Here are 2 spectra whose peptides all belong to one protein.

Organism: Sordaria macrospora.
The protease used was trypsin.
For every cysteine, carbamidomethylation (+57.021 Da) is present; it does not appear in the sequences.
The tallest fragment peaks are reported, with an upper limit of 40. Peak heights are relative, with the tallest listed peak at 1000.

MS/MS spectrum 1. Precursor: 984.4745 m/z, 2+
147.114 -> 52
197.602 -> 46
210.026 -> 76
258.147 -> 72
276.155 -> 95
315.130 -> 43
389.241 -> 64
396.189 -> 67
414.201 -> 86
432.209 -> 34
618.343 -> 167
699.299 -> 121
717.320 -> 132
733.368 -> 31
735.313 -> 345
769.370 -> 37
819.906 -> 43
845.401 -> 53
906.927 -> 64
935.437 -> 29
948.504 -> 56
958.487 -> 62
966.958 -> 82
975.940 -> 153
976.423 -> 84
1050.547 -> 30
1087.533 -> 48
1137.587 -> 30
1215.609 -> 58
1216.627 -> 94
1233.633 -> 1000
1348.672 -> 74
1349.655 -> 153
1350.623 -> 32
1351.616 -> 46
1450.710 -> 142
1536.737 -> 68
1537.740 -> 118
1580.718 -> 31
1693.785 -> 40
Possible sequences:
- VGSSTSTDPSTSKDTQIEK [99%]
Fragment assignments:
y(1) 147.114
y(2) 276.155
y(3) 389.241
y(5) 618.343
y(6) 733.368
y(8) 948.504
y(11) 1233.633
y(12) 1348.672
y(14) 1536.737
b(5) 432.209
b(8) 735.313
b(14) 1350.623
y(2)-H2O 258.147
y(11)-H2O 1215.609
y(11)-NH3 1216.627
b(5)-H2O 414.201
b(15)-H2O++ 717.320
b(14) iso1 1351.616
y(14) iso1 1537.740

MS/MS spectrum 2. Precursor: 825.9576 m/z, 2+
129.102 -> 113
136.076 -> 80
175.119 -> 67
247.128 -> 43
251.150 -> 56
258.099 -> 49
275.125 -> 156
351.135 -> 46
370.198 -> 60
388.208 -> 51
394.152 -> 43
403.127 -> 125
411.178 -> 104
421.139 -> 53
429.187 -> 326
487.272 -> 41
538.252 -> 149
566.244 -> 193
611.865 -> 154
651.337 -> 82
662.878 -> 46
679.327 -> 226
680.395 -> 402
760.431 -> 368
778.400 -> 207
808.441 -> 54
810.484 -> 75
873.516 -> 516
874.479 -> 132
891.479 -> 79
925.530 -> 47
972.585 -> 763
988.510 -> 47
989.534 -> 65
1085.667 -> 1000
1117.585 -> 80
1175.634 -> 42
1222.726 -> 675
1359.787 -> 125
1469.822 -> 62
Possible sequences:
- YQHHLVIGNLLSTR [99%]
Fragment assignments:
y(1) 175.119
y(7) 760.431
y(8) 873.516
y(9) 972.585
y(10) 1085.667
y(11) 1222.726
y(11)++ 611.865
y(12) 1359.787
y(12)++ 680.395
b(3) 429.187
b(4) 566.244
b(5) 679.327
b(6) 778.400
b(7) 891.479
b(10) 1175.634
y(13)-H2O 1469.822
b(3)-H2O 411.178
a(4) 538.252
a(5) 651.337
internal HH-CO 247.128
internal HL 251.150
internal HH 275.125
internal HHL 388.208
immonium Y 136.076

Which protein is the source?
Phosphopantothenate-cysteine ligase (SMACR_05243, A0A8S8ZTD0).

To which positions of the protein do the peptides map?
YQHHLVIGNLLSTR (321-334), VGSSTSTDPSTSKDTQIEK (358-376).

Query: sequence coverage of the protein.
33 of 426 residues covered (8%).